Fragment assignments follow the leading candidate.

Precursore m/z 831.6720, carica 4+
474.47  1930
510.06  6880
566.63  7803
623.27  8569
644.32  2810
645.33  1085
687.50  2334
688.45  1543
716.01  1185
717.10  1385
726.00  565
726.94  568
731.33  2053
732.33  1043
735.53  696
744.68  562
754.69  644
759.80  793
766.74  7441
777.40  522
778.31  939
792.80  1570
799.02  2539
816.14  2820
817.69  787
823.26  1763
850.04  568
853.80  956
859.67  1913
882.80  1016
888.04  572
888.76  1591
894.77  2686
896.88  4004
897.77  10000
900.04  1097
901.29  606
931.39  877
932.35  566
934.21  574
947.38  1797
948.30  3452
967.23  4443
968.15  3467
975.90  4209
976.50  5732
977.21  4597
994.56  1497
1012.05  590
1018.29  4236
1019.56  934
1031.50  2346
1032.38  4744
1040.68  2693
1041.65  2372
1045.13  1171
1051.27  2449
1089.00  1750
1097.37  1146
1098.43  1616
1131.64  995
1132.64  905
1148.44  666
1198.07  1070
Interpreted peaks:
y6: 644.32
y7 +S: 731.33
y9 +SL: 931.39
y17^2: 896.88
y19^2 +GT: 975.90
y20^2 +E: 1040.68
b5: 717.10
b6 +V: 816.14
b9 +MAL: 1131.64
b19^2: 1098.43
y17-H2O^2: 888.04
b7 or y18^2: 947.38
b8 or b18^2: 1018.29
y6 13C: 645.33
y7 13C: 732.33
y9 13C: 932.35
Top hit: [TMT6plex]-MGVEAVMALLEGTPDTPAC[Carbamidomethyl]VVSLSGNQAVR with a sodium ion in place of a proton (+21.982 Da) (unlocalised), probability 0.40
Observed mass: 3322.659 Da

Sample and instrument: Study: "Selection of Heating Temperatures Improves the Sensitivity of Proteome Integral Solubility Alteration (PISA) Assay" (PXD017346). The biological material was derived from Homo sapiens. Sample conditions: material: cell line lysate. Proteins were proteolysed with trypsin. The fragmentation method was CID, and the measurements were made on Orbitrap Fusion. MS2 resolution: low (0.5 m/z tolerance).